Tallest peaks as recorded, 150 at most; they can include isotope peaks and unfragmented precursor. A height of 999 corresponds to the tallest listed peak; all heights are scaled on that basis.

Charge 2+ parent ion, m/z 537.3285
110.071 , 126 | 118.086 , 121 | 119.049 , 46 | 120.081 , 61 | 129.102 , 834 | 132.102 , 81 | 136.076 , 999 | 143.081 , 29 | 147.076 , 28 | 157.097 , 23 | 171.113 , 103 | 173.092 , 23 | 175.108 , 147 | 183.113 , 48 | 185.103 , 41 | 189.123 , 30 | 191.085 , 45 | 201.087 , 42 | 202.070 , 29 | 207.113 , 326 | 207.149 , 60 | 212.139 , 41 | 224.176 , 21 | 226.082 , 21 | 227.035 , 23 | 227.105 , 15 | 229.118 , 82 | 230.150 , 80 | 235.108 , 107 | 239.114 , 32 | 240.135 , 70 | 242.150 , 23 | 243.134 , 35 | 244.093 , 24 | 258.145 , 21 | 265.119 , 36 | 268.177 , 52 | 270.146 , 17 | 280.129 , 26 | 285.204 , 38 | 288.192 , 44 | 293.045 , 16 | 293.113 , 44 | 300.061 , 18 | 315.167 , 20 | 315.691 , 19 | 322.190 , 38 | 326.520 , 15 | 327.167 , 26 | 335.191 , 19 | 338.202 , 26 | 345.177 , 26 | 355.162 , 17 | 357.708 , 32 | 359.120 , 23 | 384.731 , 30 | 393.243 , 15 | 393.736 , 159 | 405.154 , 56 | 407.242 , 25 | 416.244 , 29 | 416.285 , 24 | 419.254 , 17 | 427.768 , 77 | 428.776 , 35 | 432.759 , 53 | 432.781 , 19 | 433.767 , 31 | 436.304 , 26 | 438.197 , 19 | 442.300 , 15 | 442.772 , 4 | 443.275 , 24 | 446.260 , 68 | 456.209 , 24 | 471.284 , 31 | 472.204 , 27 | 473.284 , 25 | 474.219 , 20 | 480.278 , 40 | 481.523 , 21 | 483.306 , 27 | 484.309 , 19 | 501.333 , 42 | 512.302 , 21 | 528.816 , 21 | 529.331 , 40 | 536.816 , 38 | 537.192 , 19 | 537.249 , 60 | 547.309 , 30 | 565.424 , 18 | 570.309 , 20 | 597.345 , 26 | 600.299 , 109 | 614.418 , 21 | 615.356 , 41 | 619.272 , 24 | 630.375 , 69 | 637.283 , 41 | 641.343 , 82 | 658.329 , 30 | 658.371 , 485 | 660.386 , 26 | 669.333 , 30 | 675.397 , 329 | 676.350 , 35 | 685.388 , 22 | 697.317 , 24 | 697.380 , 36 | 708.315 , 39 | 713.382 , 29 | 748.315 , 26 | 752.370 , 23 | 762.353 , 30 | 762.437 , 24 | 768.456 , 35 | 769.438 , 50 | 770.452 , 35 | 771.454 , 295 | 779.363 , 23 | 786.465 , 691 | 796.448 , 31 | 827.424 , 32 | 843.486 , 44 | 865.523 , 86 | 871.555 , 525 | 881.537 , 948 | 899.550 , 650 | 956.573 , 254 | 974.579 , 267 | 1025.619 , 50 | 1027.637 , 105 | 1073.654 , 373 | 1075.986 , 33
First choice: KRMLEKLGV
Reliability: secure, 99%
Formula: C47H88N14O12S | Mass error: -0.2 ppm | Matched intensity: 42% | Backbone bonds with an ion: 8 of 8 | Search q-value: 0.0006 | Protein match: Allograft inflammatory factor 1 (AIF1, P55008)
Fragment ions:
- y1, 118.086
- y2-H2O, 157.097
- y2, 175.108
- b2-NH3, 268.177
- b2, 285.204
- y3, 288.192
- b6-H2O^2+, 384.731
- b6^2+, 393.736
- b3, 416.244
- y4, 416.285
- y8^2+, 473.284
- a4, 501.333
- b4-NH3, 512.302
- precursor-NH3^2+, 528.816
- b4, 529.331
- a5, 630.375
- b5-NH3, 641.343
- b5, 658.371
- b6-H2O, 768.456
- b6-NH3, 769.438
- b6, 786.465
- a7, 871.555
- b7-H2O, 881.537
- b7, 899.550
- b8, 956.573
- precursor, 1073.654

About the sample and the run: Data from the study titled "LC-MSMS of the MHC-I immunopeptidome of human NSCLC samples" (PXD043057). Taxonomy: Homo sapiens. Conditions of this sample: material: lung tumor tissue; clinical group: non-small cell lung carcinoma; extract: MHC class I immunoprecipitation (W6/32), eluted peptides. Protease: none. Tandem mass spectra were obtained on orbitrap.